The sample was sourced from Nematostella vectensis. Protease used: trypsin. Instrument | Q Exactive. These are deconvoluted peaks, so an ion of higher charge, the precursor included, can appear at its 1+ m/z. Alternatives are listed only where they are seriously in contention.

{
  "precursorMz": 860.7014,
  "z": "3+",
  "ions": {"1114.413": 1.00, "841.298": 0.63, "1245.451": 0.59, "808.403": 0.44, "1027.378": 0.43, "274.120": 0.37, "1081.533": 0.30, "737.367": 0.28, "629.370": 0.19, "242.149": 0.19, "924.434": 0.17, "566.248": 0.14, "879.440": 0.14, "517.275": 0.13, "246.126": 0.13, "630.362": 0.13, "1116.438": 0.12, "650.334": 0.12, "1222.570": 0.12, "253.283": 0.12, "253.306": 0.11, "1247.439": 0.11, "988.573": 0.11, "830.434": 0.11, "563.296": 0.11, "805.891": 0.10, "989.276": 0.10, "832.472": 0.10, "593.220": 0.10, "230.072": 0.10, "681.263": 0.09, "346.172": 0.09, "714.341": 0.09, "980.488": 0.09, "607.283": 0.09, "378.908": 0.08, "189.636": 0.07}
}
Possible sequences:
1. LQQFIAEYNDIMSWC[Carbamidomethyl]DMMER (confidence 99%)
Intensity explained: 53%; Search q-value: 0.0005; Precursor neutral mass: 2579.082 Da
Annotated peaks: 242.15 b2, 274.12 SW internal, 517.28 b4, 566.25 y4, 630.36 b5, 681.26 y5, 830.43 b7, 841.30 y6, 1027.38 y7, 1114.41 y8, 1222.57 b10, 1245.45 y9